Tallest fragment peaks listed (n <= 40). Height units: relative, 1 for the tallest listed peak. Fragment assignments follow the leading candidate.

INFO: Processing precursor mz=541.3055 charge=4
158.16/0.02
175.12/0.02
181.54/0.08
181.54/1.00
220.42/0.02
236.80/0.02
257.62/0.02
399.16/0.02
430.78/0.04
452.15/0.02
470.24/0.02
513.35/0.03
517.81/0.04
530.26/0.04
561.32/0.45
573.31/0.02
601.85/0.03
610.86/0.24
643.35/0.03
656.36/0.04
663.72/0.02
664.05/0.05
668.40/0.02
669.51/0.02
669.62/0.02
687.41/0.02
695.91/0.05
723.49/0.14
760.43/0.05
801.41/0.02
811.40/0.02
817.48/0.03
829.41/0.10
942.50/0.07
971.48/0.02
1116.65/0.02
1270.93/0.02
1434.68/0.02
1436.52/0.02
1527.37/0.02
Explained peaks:
175.12 y_1
399.16 internal SSSH
430.78 y_7++
513.35 y_4
517.81 y_9++
530.26 b_4
561.32 y_10++
601.85 y_11-H2O++
610.86 y_11++
643.35 b_5
663.72 y_18+++
664.05 y_18+++ M+1
695.91 y_13++
723.49 y_6
760.43 y_14++
801.41 a_7
811.40 b_7-H2O
829.41 b_7
942.50 b_8
Hits:
  [Acetyl]-MDKILEGLVSSSHPLPLKR (confidence 90%)
  MDK[Acetyl]ILEGLVSSSHPLPLKR (confidence 5%)
The doubt is over which residue is modified.
Mods: acetylation on the N-terminus
Measured neutral mass: 2161.193 Da

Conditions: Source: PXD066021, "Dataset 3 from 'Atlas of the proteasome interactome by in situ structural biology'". Taxonomy: Homo sapiens. Proteins were proteolysed with trypsin. Which instrument? Orbitrap Eclipse.